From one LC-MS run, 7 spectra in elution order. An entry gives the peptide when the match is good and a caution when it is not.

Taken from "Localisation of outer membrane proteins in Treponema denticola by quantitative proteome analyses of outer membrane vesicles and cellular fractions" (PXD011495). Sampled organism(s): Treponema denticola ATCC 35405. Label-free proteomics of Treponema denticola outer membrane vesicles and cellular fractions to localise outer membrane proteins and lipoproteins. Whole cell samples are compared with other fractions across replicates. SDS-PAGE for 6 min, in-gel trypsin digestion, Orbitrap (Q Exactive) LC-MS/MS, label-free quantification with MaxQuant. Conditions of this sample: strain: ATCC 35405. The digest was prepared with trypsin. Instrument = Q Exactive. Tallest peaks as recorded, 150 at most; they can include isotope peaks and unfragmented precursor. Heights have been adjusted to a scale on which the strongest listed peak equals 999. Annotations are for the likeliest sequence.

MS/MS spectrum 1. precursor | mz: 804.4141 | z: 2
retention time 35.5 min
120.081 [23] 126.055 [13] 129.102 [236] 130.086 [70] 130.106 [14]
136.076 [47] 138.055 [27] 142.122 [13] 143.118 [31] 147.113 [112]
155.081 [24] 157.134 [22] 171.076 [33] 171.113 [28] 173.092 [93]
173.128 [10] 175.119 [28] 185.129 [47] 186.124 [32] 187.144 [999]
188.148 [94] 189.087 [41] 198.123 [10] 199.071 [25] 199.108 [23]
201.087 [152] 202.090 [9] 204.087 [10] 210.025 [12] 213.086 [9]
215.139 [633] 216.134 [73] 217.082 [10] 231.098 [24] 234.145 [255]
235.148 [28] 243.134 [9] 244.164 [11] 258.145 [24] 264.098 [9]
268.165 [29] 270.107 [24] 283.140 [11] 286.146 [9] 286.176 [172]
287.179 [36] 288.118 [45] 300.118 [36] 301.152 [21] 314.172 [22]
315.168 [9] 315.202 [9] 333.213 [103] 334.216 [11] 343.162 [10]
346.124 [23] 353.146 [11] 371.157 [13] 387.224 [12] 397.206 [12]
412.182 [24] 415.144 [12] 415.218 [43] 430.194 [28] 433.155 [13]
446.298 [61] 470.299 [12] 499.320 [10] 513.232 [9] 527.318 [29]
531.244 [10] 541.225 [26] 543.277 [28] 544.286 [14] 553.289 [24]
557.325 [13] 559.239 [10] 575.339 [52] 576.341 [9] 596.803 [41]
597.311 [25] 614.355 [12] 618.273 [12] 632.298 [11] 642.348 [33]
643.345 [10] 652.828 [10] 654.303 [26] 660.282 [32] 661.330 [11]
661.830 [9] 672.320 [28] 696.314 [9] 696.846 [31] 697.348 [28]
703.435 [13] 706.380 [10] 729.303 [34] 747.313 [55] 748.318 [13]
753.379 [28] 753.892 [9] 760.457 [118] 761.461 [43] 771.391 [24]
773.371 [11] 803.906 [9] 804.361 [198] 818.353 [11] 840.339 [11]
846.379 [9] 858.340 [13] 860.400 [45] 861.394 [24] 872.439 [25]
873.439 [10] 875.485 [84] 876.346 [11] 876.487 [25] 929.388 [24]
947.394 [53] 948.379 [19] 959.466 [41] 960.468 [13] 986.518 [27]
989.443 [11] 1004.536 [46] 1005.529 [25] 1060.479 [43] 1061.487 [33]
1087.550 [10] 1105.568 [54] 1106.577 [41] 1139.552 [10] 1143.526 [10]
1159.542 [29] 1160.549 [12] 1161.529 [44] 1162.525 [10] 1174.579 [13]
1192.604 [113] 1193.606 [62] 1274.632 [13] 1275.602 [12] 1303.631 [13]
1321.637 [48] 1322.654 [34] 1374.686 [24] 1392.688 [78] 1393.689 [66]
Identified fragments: 147.113 y1; 234.145 y2; 333.213 y3; 446.298 y4; 575.339 y5; 703.435 y6; 760.457 y7; 875.485 y8; 1004.536 y9; 1105.568 y10; 553.289 y10++; 1192.604 y11; 596.803 y11++; 1321.637 y12; 661.330 y12++; 1392.688 y13; 696.846 y13++; 753.379 y14++; 215.139 b2; 286.176 b3; 415.218 b4; 1161.529 b11; 129.102 y1-H2O; 130.086 y1-NH3; 216.134 y2-H2O; 315.202 y3-H2O; 557.325 y5-H2O; 986.518 y9-H2O; 1087.550 y10-H2O; 1303.631 y12-H2O; 1374.686 y13-H2O; 268.165 b3-H2O; 397.206 b4-H2O; 1143.526 b11-H2O; 187.144 a2; 387.224 a4; 803.906 precursor++; 157.134 internal LA-CO; 171.076 internal ST-H2O; 173.092 internal AE-CO; 185.129 internal LA; 186.124 internal GK; 189.087 internal ST; 199.071 internal ES-H2O; 201.087 internal AE; 213.086 internal TE-H2O; 217.082 internal ES; 231.098 internal TE; 243.134 internal EI; 258.145 internal KE; 270.107 internal AES-H2O; 288.118 internal AES; 301.152 internal DGK; 314.172 internal LAE; 315.168 internal GKE; 346.124 internal TED; 430.194 internal EDGK; 433.155 internal STED; 470.299 internal KEIV; 130.106 y1-H2O isotope; 188.148 a2 isotope; 202.090 internal AE isotope; 235.148 y2 isotope; 287.179 b3 isotope; 334.216 y3 isotope; 576.341 y5 isotope; 661.830 y12++ isotope; 697.348 y13++ isotope; 761.461 y7 isotope; 876.487 y8 isotope; 1106.577 y10 isotope; 1162.525 b11 isotope; 1193.606 y11 isotope; 1393.689 y13 isotope
Sequences that fit:
#1 TLAESTEDGKEIVSK picked at isotope +1, 99%
Modifications: none
Organism: Treponema denticola
Measured neutral mass: 1606.814 Da (M+1 peak)

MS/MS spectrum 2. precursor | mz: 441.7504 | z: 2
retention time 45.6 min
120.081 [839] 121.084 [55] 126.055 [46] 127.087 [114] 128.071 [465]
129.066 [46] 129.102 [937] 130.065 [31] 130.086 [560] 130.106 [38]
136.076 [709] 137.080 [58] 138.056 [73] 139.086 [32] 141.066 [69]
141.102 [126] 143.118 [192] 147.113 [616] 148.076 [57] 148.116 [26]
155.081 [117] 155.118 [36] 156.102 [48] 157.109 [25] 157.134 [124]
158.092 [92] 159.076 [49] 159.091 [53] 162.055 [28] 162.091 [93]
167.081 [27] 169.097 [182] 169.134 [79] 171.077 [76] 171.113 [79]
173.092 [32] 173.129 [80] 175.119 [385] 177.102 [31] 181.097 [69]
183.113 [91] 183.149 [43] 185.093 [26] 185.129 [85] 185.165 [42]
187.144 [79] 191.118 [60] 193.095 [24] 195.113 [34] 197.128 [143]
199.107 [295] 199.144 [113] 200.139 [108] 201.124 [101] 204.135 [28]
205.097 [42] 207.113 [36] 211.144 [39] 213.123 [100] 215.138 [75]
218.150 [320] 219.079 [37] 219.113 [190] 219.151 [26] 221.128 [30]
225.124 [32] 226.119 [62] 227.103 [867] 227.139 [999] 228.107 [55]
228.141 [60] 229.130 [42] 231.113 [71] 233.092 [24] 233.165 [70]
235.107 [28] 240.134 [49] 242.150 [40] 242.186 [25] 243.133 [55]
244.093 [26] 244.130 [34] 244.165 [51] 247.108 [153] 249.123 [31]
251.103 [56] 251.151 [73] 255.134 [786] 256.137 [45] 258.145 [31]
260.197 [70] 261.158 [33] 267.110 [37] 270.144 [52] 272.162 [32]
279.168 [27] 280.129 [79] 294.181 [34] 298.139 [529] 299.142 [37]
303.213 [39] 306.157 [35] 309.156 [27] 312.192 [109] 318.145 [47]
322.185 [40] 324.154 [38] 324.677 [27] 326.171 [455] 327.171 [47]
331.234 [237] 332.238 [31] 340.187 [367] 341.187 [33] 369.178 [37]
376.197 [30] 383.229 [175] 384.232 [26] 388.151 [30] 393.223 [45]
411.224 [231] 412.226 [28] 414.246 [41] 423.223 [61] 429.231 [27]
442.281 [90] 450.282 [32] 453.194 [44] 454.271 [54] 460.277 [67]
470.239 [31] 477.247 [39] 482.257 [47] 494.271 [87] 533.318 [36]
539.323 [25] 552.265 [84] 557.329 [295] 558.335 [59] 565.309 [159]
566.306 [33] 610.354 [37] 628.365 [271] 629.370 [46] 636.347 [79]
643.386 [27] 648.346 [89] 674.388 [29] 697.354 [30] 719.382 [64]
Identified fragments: 147.113 y1; 218.150 y2; 331.234 y3; 460.277 y4; 557.329 y5; 279.168 y5++; 628.365 y6; 255.134 b2; 326.171 b3; 423.223 b4; 552.265 b5; 129.102 y1-H2O; 130.086 y1-NH3; 200.139 y2-H2O; 201.124 y2-NH3; 539.323 y5-H2O; 610.354 y6-H2O; 227.139 a2; 280.129 internal EAP-H2O; 298.139 internal EAP; 340.187 internal PEI; 411.224 internal APEI; 130.106 y1-H2O isotope; 148.116 y1 isotope; 219.151 y2 isotope; 228.141 a2 isotope; 256.137 b2 isotope; 299.142 internal EAP isotope; 327.171 b3 isotope; 332.238 y3 isotope; 341.187 internal PEI isotope; 412.226 internal APEI isotope; 558.335 y5 isotope; 629.370 y6 isotope
Sequences that fit:
#1 [+26.0157]-VEAPEIAK, 85%
#2 none of these, 15%
Modifications: an acetaldehyde adduct on the N-terminus
Organism: Treponema denticola
Measured neutral mass: 881.486 Da

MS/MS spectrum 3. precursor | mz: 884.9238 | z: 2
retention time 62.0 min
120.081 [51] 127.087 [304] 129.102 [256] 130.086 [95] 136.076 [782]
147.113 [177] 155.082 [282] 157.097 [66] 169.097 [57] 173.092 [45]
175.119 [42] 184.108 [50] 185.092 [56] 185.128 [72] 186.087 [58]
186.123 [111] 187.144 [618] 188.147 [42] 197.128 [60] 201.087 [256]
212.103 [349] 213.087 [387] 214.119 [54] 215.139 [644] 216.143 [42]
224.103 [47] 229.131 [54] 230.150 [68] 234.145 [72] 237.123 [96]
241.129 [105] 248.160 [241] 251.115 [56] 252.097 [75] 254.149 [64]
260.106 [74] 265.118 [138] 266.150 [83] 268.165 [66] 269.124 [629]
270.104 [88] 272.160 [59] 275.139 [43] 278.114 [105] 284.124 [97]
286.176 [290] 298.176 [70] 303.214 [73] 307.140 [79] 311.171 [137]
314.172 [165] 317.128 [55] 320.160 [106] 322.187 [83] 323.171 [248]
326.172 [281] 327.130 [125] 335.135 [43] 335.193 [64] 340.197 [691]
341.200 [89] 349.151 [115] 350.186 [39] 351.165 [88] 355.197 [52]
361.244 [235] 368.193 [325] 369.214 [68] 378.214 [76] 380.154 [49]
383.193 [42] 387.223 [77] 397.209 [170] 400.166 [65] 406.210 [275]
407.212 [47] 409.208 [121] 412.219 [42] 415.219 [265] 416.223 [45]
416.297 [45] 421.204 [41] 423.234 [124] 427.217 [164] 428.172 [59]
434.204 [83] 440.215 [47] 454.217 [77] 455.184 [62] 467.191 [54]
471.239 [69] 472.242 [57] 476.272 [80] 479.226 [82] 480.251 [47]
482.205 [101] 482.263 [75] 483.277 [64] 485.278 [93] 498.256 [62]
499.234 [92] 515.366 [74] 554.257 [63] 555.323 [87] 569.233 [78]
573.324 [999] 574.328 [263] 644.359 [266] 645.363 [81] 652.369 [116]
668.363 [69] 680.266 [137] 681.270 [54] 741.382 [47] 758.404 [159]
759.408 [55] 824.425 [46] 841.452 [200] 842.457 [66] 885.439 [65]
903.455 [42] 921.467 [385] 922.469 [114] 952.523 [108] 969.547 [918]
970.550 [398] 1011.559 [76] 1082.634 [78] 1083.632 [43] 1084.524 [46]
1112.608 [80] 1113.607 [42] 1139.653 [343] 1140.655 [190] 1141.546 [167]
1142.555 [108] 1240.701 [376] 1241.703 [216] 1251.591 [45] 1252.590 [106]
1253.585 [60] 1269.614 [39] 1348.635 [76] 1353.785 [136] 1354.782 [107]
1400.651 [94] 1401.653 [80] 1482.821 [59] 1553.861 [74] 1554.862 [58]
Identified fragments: 147.113 y1; 248.160 y2; 361.244 y3; 476.272 y4; 573.324 y5; 644.359 y6; 758.404 y7; 921.467 y8; 1084.524 y9; 1141.546 y10; 1269.614 y11; 1400.651 y12; 155.082 b2; 269.124 b3; 368.193 b4; 499.234 b5; 129.102 y1-H2O; 130.086 y1-NH3; 230.150 y2-H2O; 741.382 y7-NH3; 903.455 y8-H2O; 1251.591 y11-H2O; 1252.590 y11-NH3; 251.115 b3-H2O; 252.097 b3-NH3; 350.186 b4-H2O; 351.165 b4-NH3; 482.205 b5-NH3; 127.087 a2; 241.129 a3; 340.197 a4; 471.239 a5; 284.124 internal APD; 311.171 internal PNV; 317.128 internal MQG; 326.172 internal PDL; 349.151 internal QGY; 397.209 internal APDL; 427.217 internal PDLT; 136.076 Y immonium; 341.200 a4 isotope; 574.328 y5 isotope; 645.363 y6 isotope; 759.408 y7 isotope; 922.469 y8 isotope; 1142.555 y10 isotope; 1253.585 y11-NH3 isotope; 1401.653 y12 isotope
Sequences that fit:
#1 GPNVMQGYYNAPDLTK picked at isotope +1, 99%
Modifications: none
Organism: Treponema denticola
Measured neutral mass: 1767.833 Da (M+1 peak)

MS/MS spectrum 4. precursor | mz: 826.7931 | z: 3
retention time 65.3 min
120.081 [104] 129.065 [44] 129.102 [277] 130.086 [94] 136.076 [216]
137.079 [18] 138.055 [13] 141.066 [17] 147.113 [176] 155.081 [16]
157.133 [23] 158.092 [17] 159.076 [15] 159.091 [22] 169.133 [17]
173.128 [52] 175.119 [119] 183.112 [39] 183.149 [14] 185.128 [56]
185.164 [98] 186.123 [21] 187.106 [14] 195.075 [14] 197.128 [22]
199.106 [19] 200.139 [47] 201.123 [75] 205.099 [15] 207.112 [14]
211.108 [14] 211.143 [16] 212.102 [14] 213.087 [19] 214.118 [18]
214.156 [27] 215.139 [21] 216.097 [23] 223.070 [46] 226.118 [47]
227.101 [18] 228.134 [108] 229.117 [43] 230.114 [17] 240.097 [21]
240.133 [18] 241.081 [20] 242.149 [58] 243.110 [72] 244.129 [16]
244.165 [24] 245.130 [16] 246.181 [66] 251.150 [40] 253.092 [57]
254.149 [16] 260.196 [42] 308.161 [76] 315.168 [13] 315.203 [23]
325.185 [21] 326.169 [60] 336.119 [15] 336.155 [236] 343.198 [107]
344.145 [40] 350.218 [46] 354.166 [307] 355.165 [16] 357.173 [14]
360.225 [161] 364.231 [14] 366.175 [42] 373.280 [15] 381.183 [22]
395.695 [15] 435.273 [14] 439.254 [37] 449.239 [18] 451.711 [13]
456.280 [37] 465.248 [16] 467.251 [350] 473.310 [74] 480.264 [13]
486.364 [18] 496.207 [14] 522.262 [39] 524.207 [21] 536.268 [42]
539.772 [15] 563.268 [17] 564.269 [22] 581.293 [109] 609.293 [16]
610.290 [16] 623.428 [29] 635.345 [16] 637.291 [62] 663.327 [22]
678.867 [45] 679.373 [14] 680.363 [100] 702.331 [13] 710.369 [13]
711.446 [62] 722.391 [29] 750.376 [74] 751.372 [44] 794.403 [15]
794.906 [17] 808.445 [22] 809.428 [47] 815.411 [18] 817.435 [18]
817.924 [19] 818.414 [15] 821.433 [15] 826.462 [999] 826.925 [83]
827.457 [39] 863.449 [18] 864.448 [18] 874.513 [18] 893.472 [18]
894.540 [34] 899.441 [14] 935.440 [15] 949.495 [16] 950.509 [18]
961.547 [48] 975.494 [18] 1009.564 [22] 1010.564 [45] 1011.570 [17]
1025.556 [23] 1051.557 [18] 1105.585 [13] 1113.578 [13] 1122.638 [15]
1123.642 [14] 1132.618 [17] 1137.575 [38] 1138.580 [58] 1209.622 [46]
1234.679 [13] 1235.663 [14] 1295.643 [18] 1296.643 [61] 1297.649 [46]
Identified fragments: 147.113 y1; 260.196 y2; 373.280 y3; 486.364 y4; 623.428 y5; 894.540 y8; 1009.564 y9; 1122.638 y10; 1132.618 y20++; 350.218 b3; 465.248 b4; 1113.578 b10; 129.102 y1-H2O; 130.086 y1-NH3; 439.254 y8-NH3++; 809.428 b7-H2O; 1209.622 b11-NH3; 185.164 a2; 136.076 Y immonium; 137.079 Y immonium isotope; 1010.564 y9 isotope; 1011.570 y9 2nd isotope; 1123.642 y10 isotope
Sequences that fit:
#1 VIHDKYAGTQIQIDGVDHLILK picked at isotope +2, 90%
Modifications: none
Organism: Treponema denticola
Measured neutral mass: 2477.357 Da (M+2 peak)

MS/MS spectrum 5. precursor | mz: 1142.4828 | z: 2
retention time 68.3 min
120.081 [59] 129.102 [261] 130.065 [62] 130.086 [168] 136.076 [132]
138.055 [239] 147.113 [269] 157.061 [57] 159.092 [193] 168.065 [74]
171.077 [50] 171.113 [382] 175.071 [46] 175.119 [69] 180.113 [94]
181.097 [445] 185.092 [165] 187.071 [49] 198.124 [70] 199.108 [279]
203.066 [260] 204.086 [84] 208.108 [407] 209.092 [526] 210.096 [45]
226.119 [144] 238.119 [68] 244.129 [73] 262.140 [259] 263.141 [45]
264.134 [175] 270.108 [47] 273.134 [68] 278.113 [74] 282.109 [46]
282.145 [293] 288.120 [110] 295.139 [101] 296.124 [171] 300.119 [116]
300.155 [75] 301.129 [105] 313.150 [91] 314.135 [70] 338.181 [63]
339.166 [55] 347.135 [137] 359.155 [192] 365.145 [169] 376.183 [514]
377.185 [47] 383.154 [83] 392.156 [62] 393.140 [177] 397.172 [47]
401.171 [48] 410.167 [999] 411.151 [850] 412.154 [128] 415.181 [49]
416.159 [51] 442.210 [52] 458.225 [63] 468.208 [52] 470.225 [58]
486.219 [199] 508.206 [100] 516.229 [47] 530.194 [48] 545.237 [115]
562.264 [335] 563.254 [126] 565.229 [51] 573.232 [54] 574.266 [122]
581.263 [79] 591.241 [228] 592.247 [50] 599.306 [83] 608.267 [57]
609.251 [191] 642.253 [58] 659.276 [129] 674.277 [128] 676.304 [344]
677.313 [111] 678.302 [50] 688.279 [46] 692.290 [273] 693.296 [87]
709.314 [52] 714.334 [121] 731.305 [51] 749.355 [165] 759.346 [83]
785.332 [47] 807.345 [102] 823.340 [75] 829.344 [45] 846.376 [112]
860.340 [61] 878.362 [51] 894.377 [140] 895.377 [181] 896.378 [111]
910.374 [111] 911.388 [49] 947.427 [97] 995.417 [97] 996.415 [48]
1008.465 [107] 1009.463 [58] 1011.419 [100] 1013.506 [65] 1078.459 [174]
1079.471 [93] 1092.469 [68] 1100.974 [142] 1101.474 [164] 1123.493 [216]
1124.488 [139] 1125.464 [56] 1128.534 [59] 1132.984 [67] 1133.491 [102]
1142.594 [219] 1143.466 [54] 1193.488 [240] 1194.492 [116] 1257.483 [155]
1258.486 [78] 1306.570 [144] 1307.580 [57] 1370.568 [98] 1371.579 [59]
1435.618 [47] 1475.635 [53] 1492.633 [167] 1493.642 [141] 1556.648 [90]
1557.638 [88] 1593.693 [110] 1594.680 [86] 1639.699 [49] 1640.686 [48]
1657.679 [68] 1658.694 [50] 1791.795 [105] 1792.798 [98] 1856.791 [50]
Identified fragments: 147.113 y1; 262.140 y2; 376.183 y3; 562.264 y4; 676.304 y5; 807.345 y6; 894.377 y7; 995.417 y8; 1257.483 y10; 1370.568 y11; 1556.648 y13; 1657.679 y14; 829.344 y14++; 226.119 b2; 313.150 b3; 129.102 y1-H2O; 130.086 y1-NH3; 244.129 y2-H2O; 359.155 y3-NH3; 545.237 y4-NH3; 659.276 y5-NH3; 1078.459 y9-CH4SO; 1193.488 y10-CH4SO; 1306.570 y11-CH4SO; 1435.618 y12-CH4SO; 1492.633 y13-CH4SO; 1593.693 y14-CH4SO; 1791.795 y16-CH4SO; 208.108 b2-H2O; 209.092 b2-NH3; 295.139 b3-H2O; 296.124 b3-NH3; 410.167 b4-H2O; 411.151 b4-NH3; 508.206 b5-NH3; 608.267 b6-H2O; 609.251 b6-NH3; 709.314 b7-H2O; 895.377 b9-H2O; 1008.465 b10-H2O; 1123.493 b11-H2O; 198.124 a2; 1132.984 precursor-H2O++; 171.113 internal PT-CO; 175.071 internal SD-CO; 181.097 internal PT-H2O; 185.092 internal PS; 187.071 internal GE; 199.108 internal PT; 203.066 internal SD; 270.108 internal TGE-H2O; 273.134 internal NW-CO; 282.109 internal PSD-H2O; 282.145 internal PTT-H2O; 288.120 internal TGE; 300.119 internal PSD; 300.155 internal PTT; 301.129 internal NW; 314.135 internal DPT; 397.172 internal PSDP; 415.181 internal DPTT; 416.159 internal WND; 486.219 internal PTTGE; 599.306 internal PTTGEI; 159.092 W immonium; 210.096 b2-NH3 isotope; 263.141 y2 isotope; 377.185 y3 isotope; 412.154 b4-NH3 isotope; 677.313 y5 isotope; 896.378 b9-H2O isotope; 996.415 y8 isotope; 1009.463 b10-H2O isotope; 1079.471 y9-CH4SO isotope; 1124.488 b11-H2O isotope; 1133.491 precursor-H2O++ isotope; 1194.492 y10-CH4SO isotope; 1258.486 y10 isotope; 1307.580 y11-CH4SO isotope; 1371.579 y11 isotope; 1493.642 y13-CH4SO isotope; 1658.694 y14 isotope; 1792.798 y16-CH4SO isotope
Sequences that fit:
#1 QPSDPTTGEIDM[+15.9949]TSMNWNDK picked at isotope +1, 70%
#2 QPSDPTTGEIDMTSM[+15.9949]NWNDK picked at isotope +1, 30%
The doubt is over which residue is modified.
Organism: Treponema denticola
Measured neutral mass: 2282.951 Da (M+1 peak)

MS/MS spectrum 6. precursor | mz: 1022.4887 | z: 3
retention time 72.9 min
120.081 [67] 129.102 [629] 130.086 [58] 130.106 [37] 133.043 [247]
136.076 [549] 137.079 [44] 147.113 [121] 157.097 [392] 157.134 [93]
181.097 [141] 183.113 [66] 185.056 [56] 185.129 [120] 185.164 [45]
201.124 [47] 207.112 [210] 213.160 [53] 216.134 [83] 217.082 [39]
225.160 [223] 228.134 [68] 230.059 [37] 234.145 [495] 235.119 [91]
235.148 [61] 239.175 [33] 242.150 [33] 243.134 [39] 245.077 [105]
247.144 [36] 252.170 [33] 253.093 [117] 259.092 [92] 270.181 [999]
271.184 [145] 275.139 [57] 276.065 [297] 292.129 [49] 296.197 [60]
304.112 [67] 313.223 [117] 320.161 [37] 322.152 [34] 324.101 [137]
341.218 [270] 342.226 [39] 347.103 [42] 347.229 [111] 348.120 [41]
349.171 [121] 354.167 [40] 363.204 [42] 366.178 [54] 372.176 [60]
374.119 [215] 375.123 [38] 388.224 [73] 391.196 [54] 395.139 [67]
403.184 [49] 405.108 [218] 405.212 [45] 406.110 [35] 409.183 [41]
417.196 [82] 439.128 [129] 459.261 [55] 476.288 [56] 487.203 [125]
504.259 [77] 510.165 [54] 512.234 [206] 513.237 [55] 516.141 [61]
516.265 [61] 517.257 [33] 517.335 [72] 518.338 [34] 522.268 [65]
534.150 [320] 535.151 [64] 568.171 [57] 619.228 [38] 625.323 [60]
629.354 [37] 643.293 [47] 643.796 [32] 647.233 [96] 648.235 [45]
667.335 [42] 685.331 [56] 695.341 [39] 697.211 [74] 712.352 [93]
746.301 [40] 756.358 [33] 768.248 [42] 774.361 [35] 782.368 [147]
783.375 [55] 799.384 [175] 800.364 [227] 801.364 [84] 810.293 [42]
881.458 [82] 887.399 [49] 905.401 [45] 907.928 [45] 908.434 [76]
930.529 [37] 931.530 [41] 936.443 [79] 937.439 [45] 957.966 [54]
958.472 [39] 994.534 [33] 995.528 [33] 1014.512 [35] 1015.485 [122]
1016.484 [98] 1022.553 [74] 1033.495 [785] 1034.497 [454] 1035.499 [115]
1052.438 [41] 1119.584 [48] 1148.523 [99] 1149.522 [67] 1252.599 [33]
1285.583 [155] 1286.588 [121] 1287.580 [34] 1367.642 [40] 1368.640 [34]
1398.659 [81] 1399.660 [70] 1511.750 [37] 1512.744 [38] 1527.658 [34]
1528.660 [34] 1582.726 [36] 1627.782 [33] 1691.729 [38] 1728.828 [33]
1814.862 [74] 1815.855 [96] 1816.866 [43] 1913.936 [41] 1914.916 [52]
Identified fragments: 147.113 y1; 234.145 y2; 349.171 y3; 512.234 y4; 625.323 y5; 712.352 y6; 799.384 y7; 936.443 y8; 1033.495 y9; 1148.523 y10; 1285.583 y11; 643.293 y11++; 1398.659 y12; 1511.750 y13; 1814.862 y16; 907.928 y16++; 1913.936 y17; 157.097 b2; 270.181 b3; 341.218 b4; 130.086 y1-NH3; 216.134 y2-H2O; 1015.485 y9-H2O; 252.170 b3-H2O; 129.102 a2; 313.223 a4; 157.134 internal LA-CO; 183.113 internal SI-H2O; 185.129 internal LA; 185.164 internal VL-CO; 201.124 internal SI; 213.160 internal VL; 217.082 internal TD; 235.119 internal PH; 243.134 internal EI; 245.077 internal DE; 253.093 internal HD; 259.092 internal EE; 276.065 internal C[+57.0215]D; 304.112 internal STD; 322.152 internal PHS; 324.101 internal YC[+57.0215]; 354.167 internal EEI-H2O; 366.178 internal IHD; 372.176 internal EEI; 374.119 internal DEE; 395.139 internal AYC[+57.0215]; 403.184 internal VSTD; 405.108 internal C[+57.0215]DE; 409.183 internal PHSS; 417.196 internal STDI; 439.128 internal YC[+57.0215]D; 487.203 internal DEEI; 510.165 internal AYC[+57.0215]D; 522.268 internal PHSSI; 534.150 internal C[+57.0215]DEE; 568.171 internal YC[+57.0215]DE; 685.331 internal PHSSIY; 133.043 C(cam) immonium; 136.076 Y immonium; 130.106 a2 isotope; 137.079 Y immonium isotope; 235.148 y2 isotope; 271.184 b3 isotope; 375.123 internal DEE isotope; 406.110 internal C[+57.0215]DE isotope; 513.237 y4 isotope; 535.151 internal C[+57.0215]DEE isotope; 643.796 y11++ isotope; 908.434 y16++ isotope; 937.439 y8 isotope; 1016.484 y9-H2O isotope; 1034.497 y9 isotope; 1035.499 y9 2nd isotope; 1149.522 y10 isotope; 1286.588 y11 isotope; 1287.580 y11 2nd isotope; 1399.660 y12 isotope; 1512.744 y13 isotope; 1815.855 y16 isotope; 1816.866 y16 2nd isotope
Sequences that fit:
#1 GVLAYC[+57.0215]DEEIVSTDIIHDPHSSIYDSK picked at isotope +2, 90%
Modifications: carbamidomethylation on C6
Organism: Treponema denticola
Measured neutral mass: 3064.444 Da (M+2 peak)

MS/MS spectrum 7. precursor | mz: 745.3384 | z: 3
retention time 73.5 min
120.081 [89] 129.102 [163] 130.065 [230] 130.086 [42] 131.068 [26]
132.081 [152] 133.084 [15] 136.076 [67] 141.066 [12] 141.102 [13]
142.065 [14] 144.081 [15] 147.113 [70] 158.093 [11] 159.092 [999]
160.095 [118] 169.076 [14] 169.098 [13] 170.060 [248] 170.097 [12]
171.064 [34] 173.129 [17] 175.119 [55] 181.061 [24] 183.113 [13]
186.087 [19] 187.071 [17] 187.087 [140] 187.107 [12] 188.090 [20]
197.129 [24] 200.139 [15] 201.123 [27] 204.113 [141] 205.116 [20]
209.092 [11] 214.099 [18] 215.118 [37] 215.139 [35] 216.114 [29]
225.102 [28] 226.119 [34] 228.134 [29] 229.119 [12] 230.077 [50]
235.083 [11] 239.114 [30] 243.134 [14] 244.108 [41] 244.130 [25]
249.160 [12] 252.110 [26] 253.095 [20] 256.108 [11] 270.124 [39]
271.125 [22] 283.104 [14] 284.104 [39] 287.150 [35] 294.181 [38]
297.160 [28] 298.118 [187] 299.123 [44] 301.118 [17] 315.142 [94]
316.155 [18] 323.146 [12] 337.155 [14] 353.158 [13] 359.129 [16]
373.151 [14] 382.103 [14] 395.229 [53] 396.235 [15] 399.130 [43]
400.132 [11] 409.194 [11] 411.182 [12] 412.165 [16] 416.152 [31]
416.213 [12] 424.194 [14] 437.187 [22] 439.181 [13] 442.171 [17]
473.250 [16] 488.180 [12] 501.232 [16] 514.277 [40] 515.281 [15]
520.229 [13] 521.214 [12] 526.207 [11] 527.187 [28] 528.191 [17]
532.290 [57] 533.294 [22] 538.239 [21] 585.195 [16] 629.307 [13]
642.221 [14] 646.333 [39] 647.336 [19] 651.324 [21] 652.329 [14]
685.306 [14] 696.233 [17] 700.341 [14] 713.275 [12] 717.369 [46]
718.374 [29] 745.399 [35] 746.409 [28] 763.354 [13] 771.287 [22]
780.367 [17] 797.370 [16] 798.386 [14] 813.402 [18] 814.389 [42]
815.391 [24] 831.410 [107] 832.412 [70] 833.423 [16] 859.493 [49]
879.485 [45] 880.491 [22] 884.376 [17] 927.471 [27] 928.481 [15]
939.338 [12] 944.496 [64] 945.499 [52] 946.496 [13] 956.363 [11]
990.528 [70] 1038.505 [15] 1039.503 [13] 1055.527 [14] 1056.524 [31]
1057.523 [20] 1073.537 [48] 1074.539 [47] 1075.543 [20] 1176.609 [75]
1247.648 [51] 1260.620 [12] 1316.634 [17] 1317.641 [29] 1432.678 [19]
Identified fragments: 147.113 y1; 294.181 y2; 395.229 y3; 532.290 y4; 646.333 y5; 717.369 y6; 831.410 y7; 416.213 y7++; 944.496 y8; 1073.537 y9; 1316.634 y11; 315.142 b2; 129.102 y1-H2O; 130.086 y1-NH3; 514.277 y4-H2O; 629.307 y5-NH3; 700.341 y6-NH3; 813.402 y7-H2O; 814.389 y7-NH3; 927.471 y8-NH3; 1055.527 y9-H2O; 298.118 b2-NH3; 713.275 b5-NH3; 956.363 b8-NH3; 287.150 a2; 158.093 internal NA-CO; 186.087 internal NA; 187.071 internal DA; 200.139 internal IN-CO; 215.139 internal EI-CO; 216.114 internal GW-CO; 228.134 internal IN; 230.077 internal ND; 239.114 internal HT; 243.134 internal EI; 244.108 internal GW; 252.110 internal NH; 323.146 internal ANH; 353.158 internal NHT; 373.151 internal GWE; 424.194 internal ANHT; 437.187 internal NANH; 488.180 internal DGWE; 120.081 F immonium; 159.092 W immonium; 160.095 W immonium isotope; 299.123 b2-NH3 isotope; 396.235 y3 isotope; 515.281 y4-H2O isotope; 533.294 y4 isotope; 647.336 y5 isotope; 718.374 y6 isotope; 815.391 y7-NH3 isotope; 832.412 y7 isotope; 833.423 y7 2nd isotope; 928.481 y8-NH3 isotope; 945.499 y8 isotope; 946.496 y8 2nd isotope; 1056.524 y9-H2O isotope; 1057.523 y9-H2O 2nd isotope; 1074.539 y9 isotope; 1075.543 y9 2nd isotope; 1317.641 y11 isotope
Sequences that fit:
#1 WQWNDADGWEINANHTFK picked at isotope +2, 98%
Modifications: none
Organism: Treponema denticola
Measured neutral mass: 2232.993 Da (M+2 peak)